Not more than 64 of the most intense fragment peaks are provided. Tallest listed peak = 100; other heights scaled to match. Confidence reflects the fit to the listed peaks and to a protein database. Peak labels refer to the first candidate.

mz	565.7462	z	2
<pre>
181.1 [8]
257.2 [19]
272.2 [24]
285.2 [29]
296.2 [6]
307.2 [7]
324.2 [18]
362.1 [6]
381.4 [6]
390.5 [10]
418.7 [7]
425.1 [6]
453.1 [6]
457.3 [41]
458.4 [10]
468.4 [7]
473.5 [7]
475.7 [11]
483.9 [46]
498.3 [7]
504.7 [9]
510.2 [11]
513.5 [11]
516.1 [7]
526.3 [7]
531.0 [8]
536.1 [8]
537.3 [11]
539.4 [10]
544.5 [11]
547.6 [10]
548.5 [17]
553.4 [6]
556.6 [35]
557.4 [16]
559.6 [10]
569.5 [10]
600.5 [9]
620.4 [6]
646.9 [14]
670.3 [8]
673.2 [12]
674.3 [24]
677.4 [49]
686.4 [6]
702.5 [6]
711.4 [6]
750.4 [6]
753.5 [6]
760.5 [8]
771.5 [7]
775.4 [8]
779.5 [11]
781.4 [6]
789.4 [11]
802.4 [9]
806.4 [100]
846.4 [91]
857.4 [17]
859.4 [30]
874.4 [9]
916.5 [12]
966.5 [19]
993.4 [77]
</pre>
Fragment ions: y2 (272.2); y6 (674.3); y7 (789.4); y8 (846.4); y9 (993.4); b2 (285.2); b4 (457.3); b6 (673.2); b8 (859.4); y7-H2O (771.5); b3-H2O (324.2); b5-H2O (526.3); a2 (257.2); a5 (516.1); precursor-H2O 2+ (556.6)
Proposed sequence: HFGDSEGEPR, 0.99
Mods: none
Chemical formula: C47H67N15O18
Calculated mass: 1129.4789 Da
Mass error: -0.9 ppm
Bond coverage: 6 of 9
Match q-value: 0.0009
Measured neutral mass: 1129.478 Da

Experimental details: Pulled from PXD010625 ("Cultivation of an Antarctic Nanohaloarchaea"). Conditions of this sample: run type: fraction series; organism: Candidatus Nanohaloarchaeum antarcticus with Halorubrum lacusprofundi (enrichment co-culture); material: cells (whole cell protein extract); extract: SDS-PAGE gel slice, in-gel trypsin digest; fraction: gel slice below 52 kDa. Protein digestion was performed with trypsin. Instrument used: Orbitrap Fusion Lumos. Expect fragment mass errors of up to 0.5 m/z.